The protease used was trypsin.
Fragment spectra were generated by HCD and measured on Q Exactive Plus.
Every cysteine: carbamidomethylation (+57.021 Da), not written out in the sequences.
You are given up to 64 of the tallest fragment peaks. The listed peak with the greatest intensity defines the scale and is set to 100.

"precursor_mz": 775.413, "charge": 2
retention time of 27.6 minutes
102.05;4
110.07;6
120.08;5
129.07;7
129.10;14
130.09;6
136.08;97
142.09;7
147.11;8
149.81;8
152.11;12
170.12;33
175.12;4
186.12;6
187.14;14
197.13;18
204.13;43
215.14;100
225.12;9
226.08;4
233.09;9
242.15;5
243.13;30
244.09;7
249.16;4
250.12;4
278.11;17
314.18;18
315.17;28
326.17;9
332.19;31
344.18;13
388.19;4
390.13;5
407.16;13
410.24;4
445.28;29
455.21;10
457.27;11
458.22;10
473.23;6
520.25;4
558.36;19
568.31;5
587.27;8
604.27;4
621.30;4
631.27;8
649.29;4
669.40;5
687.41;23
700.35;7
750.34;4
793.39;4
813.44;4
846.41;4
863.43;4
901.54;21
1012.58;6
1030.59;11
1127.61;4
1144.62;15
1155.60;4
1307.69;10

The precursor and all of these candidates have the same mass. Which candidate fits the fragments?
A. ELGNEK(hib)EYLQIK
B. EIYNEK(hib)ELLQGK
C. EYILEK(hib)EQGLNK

The answer is B. Ion types: b and y; matched: 3 for A, 14 for B and 2 for C.

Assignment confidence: 0.90
Assigned peaks: y1+ at 147.11; y2+ at 204.13; y3+ at 332.19; y4+ at 445.28; y5+ at 558.36; y6+ at 687.41; y7+ at 901.54; y8+ at 1030.59; y9+ at 1144.62; y10+ at 1307.69; b2+ at 243.13; b4+ at 520.25; b5+ at 649.29; b6+ at 863.43; y1-H2O+ at 129.10; y1-NH3+ at 130.09; y2-H2O+ at 186.12; y3-H2O+ at 314.18; y3-NH3+ at 315.17; y6-H2O+ at 669.40; y8-H2O+ at 1012.58; y9-NH3+ at 1127.61; b2-H2O+ at 225.12; b3-H2O+ at 388.19; b5-H2O+ at 631.27; a1+ at 102.05; a2+ at 215.14; int(NE-H2O) at 226.08; int(LQ) at 242.15; int(NE) at 244.09; int(YN-CO) at 250.12; int(YN) at 278.11; int(EK(hib)-H2O) at 326.17; int(EK(hib)) at 344.18; int(YNE) at 407.16; int(K(hib)EL) at 457.27; int(NEK(hib)E) at 587.27; imm. Y at 136.08